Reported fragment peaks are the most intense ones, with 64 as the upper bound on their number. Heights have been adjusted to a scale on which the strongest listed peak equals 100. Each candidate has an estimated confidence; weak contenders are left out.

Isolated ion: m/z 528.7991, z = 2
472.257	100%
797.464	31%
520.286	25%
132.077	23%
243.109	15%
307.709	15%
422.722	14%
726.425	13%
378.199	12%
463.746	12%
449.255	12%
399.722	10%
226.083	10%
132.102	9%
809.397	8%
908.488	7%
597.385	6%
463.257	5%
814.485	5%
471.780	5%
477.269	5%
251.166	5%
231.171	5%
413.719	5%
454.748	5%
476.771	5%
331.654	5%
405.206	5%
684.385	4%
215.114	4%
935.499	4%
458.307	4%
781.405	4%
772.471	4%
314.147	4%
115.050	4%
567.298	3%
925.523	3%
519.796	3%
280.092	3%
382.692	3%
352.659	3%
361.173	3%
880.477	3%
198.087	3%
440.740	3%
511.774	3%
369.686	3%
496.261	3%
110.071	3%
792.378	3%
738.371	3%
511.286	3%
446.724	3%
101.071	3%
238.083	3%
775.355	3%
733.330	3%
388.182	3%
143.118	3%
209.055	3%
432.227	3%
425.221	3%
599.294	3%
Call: NQAERRAVL
Probability: 99%
PTMs: none
Elemental formula: C43H77N17O14
Monoisotopic mass: 1055.5836 Da
Error: +0.1 ppm
Bond coverage: 8 of 8
Protein: Hypoxia up-regulated protein 1 (HYOU1, Q9Y4L1)
Residues the ladder does not order: none
Annotated peaks: [(797.464, "y7-NH3+"), (520.286, "prec-NH3++"), (243.109, "b2+"), (307.709, "y5++"), (726.425, "y6-NH3+"), (378.199, "b6++"), (226.083, "b2-NH3+"), (132.102, "y1+"), (809.397, "b7-NH3+"), (908.488, "b8-NH3+"), (597.385, "y5-NH3+"), (463.257, "b8++"), (814.485, "y7+"), (471.780, "y8++"), (231.171, "y2+"), (413.719, "b7++"), (405.206, "b7-NH3++"), (215.114, "a2+"), (458.307, "y4+"), (314.147, "b3+"), (925.523, "y8-NH3+"), (519.796, "prec-H2O++"), (369.686, "b6-NH3++"), (738.371, "b6-NH3+"), (101.071, "imm. Q"), (599.294, "b5+")]

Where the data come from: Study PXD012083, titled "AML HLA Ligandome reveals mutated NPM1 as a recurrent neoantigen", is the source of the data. Organism of origin: Homo sapiens. Conditions of this sample: material: peripheral blood mononuclear cells; clinical group: acute myeloid leukemia; extract: HLA-bound peptides (immunoprecipitation). The peptides were measured without protease digestion. Which fragmentation method? HCD.